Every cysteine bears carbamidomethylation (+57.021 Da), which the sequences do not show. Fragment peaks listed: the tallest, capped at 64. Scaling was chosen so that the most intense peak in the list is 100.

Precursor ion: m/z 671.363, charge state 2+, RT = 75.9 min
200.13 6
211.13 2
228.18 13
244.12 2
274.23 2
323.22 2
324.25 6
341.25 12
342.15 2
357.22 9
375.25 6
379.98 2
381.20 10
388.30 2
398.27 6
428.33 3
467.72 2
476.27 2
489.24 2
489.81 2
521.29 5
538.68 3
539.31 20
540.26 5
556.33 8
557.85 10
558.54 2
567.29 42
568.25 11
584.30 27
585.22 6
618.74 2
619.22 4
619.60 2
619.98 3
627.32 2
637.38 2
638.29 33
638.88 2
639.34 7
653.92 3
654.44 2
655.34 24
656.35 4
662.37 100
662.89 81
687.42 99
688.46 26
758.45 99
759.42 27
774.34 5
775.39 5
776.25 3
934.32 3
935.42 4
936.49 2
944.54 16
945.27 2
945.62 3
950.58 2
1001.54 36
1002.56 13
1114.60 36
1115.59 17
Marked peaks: y2 +VR at 274.23 | y3 +T at 375.25 | y4 +T at 476.27 | y6 +PN at 687.42 | y7 +A at 758.45 | y8 +W at 944.54 | y9 +G at 1001.54 | y10 +L at 1114.60 | y10++ at 557.85 | b2 +QV at 228.18 | b3 +L at 341.25 | b4 +G at 398.27 | b5 +W at 584.30 | b6 +A at 655.34 | y3-H2O at 357.22 | b2-NH3 at 211.13 | b3-H2O at 323.22 | b3-NH3 at 324.25 | b4-NH3 at 381.20 | b5-NH3 at 567.29 | b6-H2O at 637.38 | a2 at 200.13 | a5 at 556.33 | prec-H2O++ at 662.37 | b5-NH3 isotope at 568.25 | b5 isotope at 585.22 | b6 isotope at 656.35 | y6 isotope at 688.46 | y7 isotope at 759.42 | y9 isotope at 1002.56 | y10 isotope at 1115.59
Likeliest peptide: QVLGWAPNTTVR
Chance of being right: 99%
Chemical formula: C60H96N18O17
Matched intensity: 75%
Backbone bonds with an ion: 8 of 11
Protein match: NAD-dependent epimerase/dehydratase domain-containing protein (AB1Y20_003681, A0AB34J5H8)
Location: 305-316
Precursor neutral mass: 1340.711 Da
Order not shown by the fragments: Q1-V2, P7-N8, V11-R12

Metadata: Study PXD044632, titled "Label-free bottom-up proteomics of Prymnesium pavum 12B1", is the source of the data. The sample was obtained from Prymnesium parvum. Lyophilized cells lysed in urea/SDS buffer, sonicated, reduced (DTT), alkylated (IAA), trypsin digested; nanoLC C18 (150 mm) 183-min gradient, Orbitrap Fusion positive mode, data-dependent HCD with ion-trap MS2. Sample conditions: strain: 12B1; material: lyophilized cell pellet; extract: tryptic peptides (urea/SDS lysate). The protein sample was treated with trypsin for digestion. Peptides were fragmented with CID and the spectra were recorded on Orbitrap Fusion. The fragment scans are low resolution (about ±0.5 m/z).